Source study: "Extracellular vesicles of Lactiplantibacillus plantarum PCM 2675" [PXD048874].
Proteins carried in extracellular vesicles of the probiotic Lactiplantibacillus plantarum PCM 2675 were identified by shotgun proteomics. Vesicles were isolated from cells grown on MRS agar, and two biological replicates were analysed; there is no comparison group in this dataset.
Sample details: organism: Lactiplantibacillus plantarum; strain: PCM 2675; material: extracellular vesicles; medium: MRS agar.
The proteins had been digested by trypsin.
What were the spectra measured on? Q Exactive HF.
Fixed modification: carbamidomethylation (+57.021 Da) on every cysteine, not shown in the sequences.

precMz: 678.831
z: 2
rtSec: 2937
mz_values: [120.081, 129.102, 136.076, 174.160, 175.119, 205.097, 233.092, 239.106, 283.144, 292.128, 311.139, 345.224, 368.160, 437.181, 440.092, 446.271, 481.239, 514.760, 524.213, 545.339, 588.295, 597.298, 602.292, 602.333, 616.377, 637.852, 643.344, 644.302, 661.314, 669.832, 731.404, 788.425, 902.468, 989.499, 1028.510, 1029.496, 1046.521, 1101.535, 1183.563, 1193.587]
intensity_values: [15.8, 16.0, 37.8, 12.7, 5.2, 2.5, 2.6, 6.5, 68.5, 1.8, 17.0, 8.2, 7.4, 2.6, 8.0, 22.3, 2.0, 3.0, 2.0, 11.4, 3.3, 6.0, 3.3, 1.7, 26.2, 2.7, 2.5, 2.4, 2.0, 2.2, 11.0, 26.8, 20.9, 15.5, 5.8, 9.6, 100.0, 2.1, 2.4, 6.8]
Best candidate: YFGSNGDAISGLR, probability 99%
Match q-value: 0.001
Termini: one end was not made by the enzyme
Stretches of unproven order: I9-S10, G11-L12
Marked peaks: {"175.119": "y(1)", "345.224": "y(3)", "545.339": "y(5)", "616.377": "y(6)", "731.404": "y(7)", "788.425": "y(8)", "902.468": "y(9)", "989.499": "y(10)", "1046.521": "y(11)", "1193.587": "y(12)", "597.298": "y(12)^2", "311.139": "b(2)", "368.160": "b(3)", "1028.510": "y(11)-18", "1029.496": "y(11)-17", "514.760": "y(11)-18^2", "588.295": "y(12)-18^2", "437.181": "b(4)-18", "283.144": "a(2)", "205.097": "FG internal", "292.128": "FGS internal", "120.081": "imm F", "136.076": "imm Y"}